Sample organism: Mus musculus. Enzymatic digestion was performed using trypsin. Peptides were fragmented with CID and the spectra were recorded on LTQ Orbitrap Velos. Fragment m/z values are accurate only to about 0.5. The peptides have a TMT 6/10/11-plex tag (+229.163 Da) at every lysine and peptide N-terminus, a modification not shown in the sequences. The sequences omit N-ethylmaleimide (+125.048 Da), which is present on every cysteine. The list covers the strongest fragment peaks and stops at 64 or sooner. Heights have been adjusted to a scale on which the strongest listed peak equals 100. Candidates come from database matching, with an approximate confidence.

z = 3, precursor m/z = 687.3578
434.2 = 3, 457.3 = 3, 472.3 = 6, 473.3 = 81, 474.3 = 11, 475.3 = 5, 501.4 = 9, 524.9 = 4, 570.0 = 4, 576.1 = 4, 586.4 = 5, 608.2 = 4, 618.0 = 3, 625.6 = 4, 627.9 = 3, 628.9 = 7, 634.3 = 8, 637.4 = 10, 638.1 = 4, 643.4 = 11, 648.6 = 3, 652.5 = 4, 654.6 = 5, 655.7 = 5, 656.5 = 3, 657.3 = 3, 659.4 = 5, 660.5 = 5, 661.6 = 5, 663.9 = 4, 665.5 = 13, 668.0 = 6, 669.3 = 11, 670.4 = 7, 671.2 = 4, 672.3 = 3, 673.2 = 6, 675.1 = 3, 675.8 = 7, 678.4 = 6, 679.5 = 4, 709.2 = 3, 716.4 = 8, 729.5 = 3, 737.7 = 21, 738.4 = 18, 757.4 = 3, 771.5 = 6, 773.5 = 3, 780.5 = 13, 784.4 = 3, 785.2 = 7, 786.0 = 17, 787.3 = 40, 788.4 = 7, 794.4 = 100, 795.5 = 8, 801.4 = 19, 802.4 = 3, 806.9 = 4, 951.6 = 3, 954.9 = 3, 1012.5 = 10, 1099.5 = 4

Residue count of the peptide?
Number of residues: 15.

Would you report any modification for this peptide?
Yes, the peptide is modified: oxidation on M10.

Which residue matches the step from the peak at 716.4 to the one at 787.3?
Observed 70.9, residue mass 71.0, matched to alanine (A).

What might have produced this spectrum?
1. NQDEAPQSGM[Oxidation]NGLPK | 0.99

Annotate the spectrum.
473.3 y2; 586.4 y3; 643.4 y4; 524.9 y8++; 637.4 y10++; 716.4 b4; 787.3 b5; 1012.5 b7; 1099.5 b8; 794.4 b13++; 737.7 y12++ or b12++; 474.3 y2 isotope; 788.4 b5 isotope

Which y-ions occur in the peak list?
y2, y3, y4, y8 and y10.